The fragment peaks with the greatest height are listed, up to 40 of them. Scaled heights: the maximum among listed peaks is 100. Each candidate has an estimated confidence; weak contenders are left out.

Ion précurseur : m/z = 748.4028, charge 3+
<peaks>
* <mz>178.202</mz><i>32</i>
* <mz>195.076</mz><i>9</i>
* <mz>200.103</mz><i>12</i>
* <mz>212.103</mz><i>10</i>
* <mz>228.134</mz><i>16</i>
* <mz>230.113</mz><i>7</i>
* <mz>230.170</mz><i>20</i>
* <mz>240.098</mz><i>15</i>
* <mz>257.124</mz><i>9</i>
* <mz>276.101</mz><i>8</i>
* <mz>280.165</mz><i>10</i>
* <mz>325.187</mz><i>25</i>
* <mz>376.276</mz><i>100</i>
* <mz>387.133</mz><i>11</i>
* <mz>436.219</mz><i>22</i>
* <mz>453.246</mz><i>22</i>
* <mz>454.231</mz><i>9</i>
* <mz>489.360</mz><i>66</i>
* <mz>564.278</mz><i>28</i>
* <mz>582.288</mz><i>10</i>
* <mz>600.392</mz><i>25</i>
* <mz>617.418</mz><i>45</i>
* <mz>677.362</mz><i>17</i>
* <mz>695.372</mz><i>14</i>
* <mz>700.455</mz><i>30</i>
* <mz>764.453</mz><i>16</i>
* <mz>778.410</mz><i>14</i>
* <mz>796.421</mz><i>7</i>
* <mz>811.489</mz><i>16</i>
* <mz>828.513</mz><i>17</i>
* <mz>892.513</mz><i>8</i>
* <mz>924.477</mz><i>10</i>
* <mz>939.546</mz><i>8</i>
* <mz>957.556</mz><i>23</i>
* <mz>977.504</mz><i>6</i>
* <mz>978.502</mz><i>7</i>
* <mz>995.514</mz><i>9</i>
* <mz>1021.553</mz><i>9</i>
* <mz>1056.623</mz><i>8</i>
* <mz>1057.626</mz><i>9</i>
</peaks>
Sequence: EPVQQLTQAQVEQM[Oxidation]QLK[TMT6plex]
Certainty: almost certain
Molecular formula: C93[13C]4H164N25[15N]O32S
Calculated mass: 2242.1830 Da
Mass error: +1.6 ppm
Share of listed intensity explained: 86%
Bond coverage: 12 of 16
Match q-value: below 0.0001
Species: Mus musculus
Neutral mass: 2242.187 Da
Stretches of unproven order: E1-Q4, Q10-V11
Fragment annotation:
- y(1) +K[TMT6plex], 376.276
- y(2) +L, 489.360
- y(3) +Q, 617.418
- y(4) +M[Oxidation], 764.453
- y(5) +Q, 892.513
- y(6) +E, 1021.553
- b(4), 454.231
- b(5) +Q, 582.288
- b(6) +L, 695.372
- b(7) +T, 796.421
- b(8) +Q, 924.477
- b(9) +A, 995.514
- y(3)-NH3, 600.392
- y(4)-CH4SO, 700.455
- y(5)-CH4SO, 828.513
- y(6)-CH4SO, 957.556
- y(7)-CH4SO, 1056.623
- b(4)-H2O, 436.219
- b(5)-H2O, 564.278
- b(6)-H2O, 677.362
- b(7)-H2O, 778.410
- b(9)-H2O, 977.504
- int(QA), 200.103
- int(TQ-H2O), 212.103
- int(VQ), 228.134
- int(TQ), 230.113
- int(QQ), 257.124
- int(QM[Oxidation]), 276.101
- int(PVQ), 325.187
- int(PVQQ), 453.246
- cleaved tag, 230.170
- b(9)-H2O M+1, 978.502
- y(7)-CH4SO M+1, 1057.626

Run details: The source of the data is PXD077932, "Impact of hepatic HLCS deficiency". Taxon: Mus musculus. Recorded for this sample: run type: fraction series; material: liver; genotype: Hlcs floxed; time: 24 h fasted; tmt mix: eGFP-injected control and iCre-injected Hlcs liver knockout; fraction: 23. The digestion used trypsin. The fragmentation method was HCD, and the measurements were made on Orbitrap Fusion Lumos.